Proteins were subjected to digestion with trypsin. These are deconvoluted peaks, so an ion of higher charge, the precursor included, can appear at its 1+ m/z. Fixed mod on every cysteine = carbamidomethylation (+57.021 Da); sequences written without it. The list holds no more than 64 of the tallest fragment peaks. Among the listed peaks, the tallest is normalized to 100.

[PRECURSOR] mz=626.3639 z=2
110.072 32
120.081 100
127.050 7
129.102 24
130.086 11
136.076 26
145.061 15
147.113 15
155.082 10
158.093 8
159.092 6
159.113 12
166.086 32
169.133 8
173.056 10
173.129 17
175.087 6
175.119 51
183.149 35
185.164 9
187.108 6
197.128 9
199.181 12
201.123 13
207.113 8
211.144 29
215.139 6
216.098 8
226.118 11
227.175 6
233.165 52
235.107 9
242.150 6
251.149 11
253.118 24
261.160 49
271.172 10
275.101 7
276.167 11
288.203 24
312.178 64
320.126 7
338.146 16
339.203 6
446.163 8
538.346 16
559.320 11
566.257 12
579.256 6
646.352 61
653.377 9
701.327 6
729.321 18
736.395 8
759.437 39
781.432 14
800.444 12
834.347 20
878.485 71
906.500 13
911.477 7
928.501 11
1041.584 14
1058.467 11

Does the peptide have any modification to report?
Nope.

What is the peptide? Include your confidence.
1. FLIPGALIDHR [90%]

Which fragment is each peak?
mz,ion
175.119,y(1)
312.178,y(2)
653.377,y(5)
781.432,y(7)
878.485,y(8)
261.160,b(2)
158.093,y(1)-17
233.165,a(2)
226.118,PGA internal
242.150,GAL internal
339.203,IPGA internal
110.072,immonium H
120.081,immonium F
Likely also present: PLLQFDHILR (2+, m/z 626.36): b(2) 211.144, y(2) 288.203, y(4) 538.346, y(6) 800.444, y(7) 928.501, y(8) 1041.584